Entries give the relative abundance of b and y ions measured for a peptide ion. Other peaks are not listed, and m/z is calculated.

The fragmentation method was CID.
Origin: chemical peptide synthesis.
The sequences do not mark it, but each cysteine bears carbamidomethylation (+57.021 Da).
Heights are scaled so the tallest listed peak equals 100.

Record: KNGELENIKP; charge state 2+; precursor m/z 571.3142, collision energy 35
1) 243.145 = 16 <b2>
2) 244.166 = 21 <y2>
3) 300.167 = 4 <b3>
4) 336.172 = 4 <b6^2>
5) 357.213 = 12 <y6^2>
6) 357.250 = 12 <y3>
7) 393.193 = 28 <b7^2>
8) 429.209 = 25 <b4>
9) 449.735 = 18 <b8^2>
10) 471.293 = 22 <y4>
11) 507.267 = 45 <y9^2>
12) 513.783 = 78 <b9^2>
13) 600.335 = 14 <y5>
14) 671.336 = 18 <b6>
15) 713.419 = 14 <y6>
16) 785.379 = 19 <b7>
17) 842.462 = 27 <y7>
18) 898.463 = 100 <b8>
19) 899.483 = 74 <y8>
20) 1013.526 = 47 <y9>
21) 1026.558 = 39 <b9>

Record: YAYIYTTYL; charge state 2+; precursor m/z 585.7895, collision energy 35
1) 235.108 = 5 <b2>
2) 295.165 = 16 <y2>
3) 396.213 = 20 <y3>
4) 398.171 = 14 <b3>
5) 497.261 = 77 <y4>
6) 511.255 = 100 <b4>
7) 660.324 = 48 <y5>
8) 674.318 = 62 <b5>
9) 773.408 = 99 <y6>
10) 775.366 = 14 <b6>
11) 876.414 = 12 <b7>
12) 936.471 = 1 <y7>
13) 1007.508 = 3 <y8>
14) 1039.477 = 42 <b8>

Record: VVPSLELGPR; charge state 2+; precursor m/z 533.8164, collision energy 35
1) 175.119 = 1 <y1>
2) 199.144 = 3 <b2>
3) 272.172 = 1 <y2>
4) 296.197 = 1 <b3>
5) 329.193 = 2 <y3>
6) 383.229 = 1 <b4>
7) 434.748 = 100 <y8^2>
8) 442.277 = 1 <y4>
9) 484.282 = 1 <y9^2>
10) 496.313 = 1 <b5>
11) 571.320 = 1 <y5>
12) 625.356 = 1 <b6>
13) 684.404 = 1 <y6>
14) 738.440 = 1 <b7>
15) 771.436 = 1 <y7>
16) 795.461 = 1 <b8>
17) 868.489 = 16 <y8>
18) 892.514 = 1 <b9>
19) 967.557 = 1 <y9>

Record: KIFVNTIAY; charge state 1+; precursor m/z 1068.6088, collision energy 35
1) 366.202 = 1 <y3>
2) 389.255 = 2 <b3>
3) 467.250 = 1 <y4>
4) 488.323 = 7 <b4>
5) 581.293 = 1 <y5>
6) 602.366 = 4 <b5>
7) 680.361 = 2 <y6>
8) 703.414 = 10 <b6>
9) 816.498 = 85 <b7>
10) 827.430 = 2 <y7>
11) 887.535 = 100 <b8>
12) 940.514 = 2 <y8>

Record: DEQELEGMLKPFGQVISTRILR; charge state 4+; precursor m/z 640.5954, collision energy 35
1) 186.468 = 1 <y4^3>
2) 201.147 = 1 <y3^2>
3) 220.150 = 1 <y5^3>
4) 245.077 = 14 <b2>
5) 249.161 = 1 <y6^3>
6) 279.198 = 1 <y4^2>
7) 288.203 = 1 <y2>
8) 329.722 = 1 <y5^2>
9) 362.565 = 1 <y9^3>
10) 373.135 = 7 <b3>
11) 373.238 = 7 <y6^2>
12) 381.572 = 1 <y10^3>
13) 401.287 = 1 <y3>
14) 430.594 = 6 <y11^3>
15) 479.314 = 1 <y8^2>
16) 502.178 = 11 <b4>
17) 543.338 = 6 <y14^3>
18) 543.343 = 6 <y9^2>
19) 557.388 = 1 <y4>
20) 571.854 = 6 <y10^2>
21) 587.276 = 16 <b10^2>
22) 615.262 = 12 <b5>
23) 645.388 = 5 <y11^2>
24) 658.436 = 1 <y5>
25) 686.735 = 1 <y18^3>
26) 693.914 = 100 <y12^2>
27) 709.337 = 3 <b12^2>
28) 720.365 = 1 <b19^3>
29) 744.305 = 12 <b6>
30) 745.468 = 5 <y6>
31) 757.962 = 4 <y13^2>
32) 758.060 = 4 <b20^3>
33) 801.326 = 4 <b7>
34) 814.504 = 2 <y14^2>
35) 815.449 = 3 <y21^3>
36) 851.411 = 1 <b15^2>
37) 858.552 = 1 <y7>
38) 880.024 = 1 <y15^2>
39) 907.953 = 1 <b16^2>
40) 908.535 = 3 <y16^2>
41) 932.367 = 4 <b8>
42) 951.469 = 1 <b17^2>
43) 957.620 = 1 <y8>
44) 973.056 = 1 <y17^2>
45) 1029.598 = 1 <y18^2>
46) 1045.451 = 15 <b9>
47) 1085.679 = 1 <y9>
48) 1136.586 = 1 <b20^2>
49) 1142.700 = 1 <y10>
50) 1173.546 = 2 <b10>
51) 1193.128 = 1 <b21^2>
52) 1222.670 = 1 <y21^2>
53) 1270.598 = 1 <b11>
54) 1386.822 = 1 <y12>
55) 1474.688 = 1 <b13>
56) 1602.747 = 1 <b14>

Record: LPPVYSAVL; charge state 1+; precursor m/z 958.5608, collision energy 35
1) 302.207 = 1 <y3>
2) 308.197 = 1 <b3>
3) 389.239 = 1 <y4>
4) 407.265 = 2 <b4>
5) 552.303 = 1 <y5>
6) 570.329 = 9 <b5>
7) 657.361 = 4 <b6>
8) 728.398 = 28 <b7>
9) 748.424 = 4 <y7>
10) 827.466 = 100 <b8>
11) 845.477 = 7 <y8>